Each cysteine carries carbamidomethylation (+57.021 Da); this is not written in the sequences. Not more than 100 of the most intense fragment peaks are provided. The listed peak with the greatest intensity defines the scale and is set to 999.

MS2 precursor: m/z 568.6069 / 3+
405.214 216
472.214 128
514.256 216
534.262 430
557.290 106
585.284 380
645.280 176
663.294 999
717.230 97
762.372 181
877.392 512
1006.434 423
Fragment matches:
405.21 → y3
534.26 → y4
663.29 → y5
762.37 → y6
877.39 → y7
1006.43 → y8
514.26 → b5
585.28 → b6
645.28 → y5-H2O
Interpretation: LAAEEAIEDVEETER (very high)
Elemental formula: C70H114N18O31; Calculated monoisotopic mass: 1702.7897 Da; Explained intensity: 91%; Bonds covered: 8 of 14; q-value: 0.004

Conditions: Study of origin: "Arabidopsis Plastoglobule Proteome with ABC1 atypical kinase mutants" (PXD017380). In terms of species, the sample is from Arabidopsis thaliana. Experimental condition: strain: Col-0; time: 2.5 weeks growth; medium: soil, 16 hour photoperiod. Proteins were subjected to digestion with trypsin. Spectra were acquired on Q Exactive.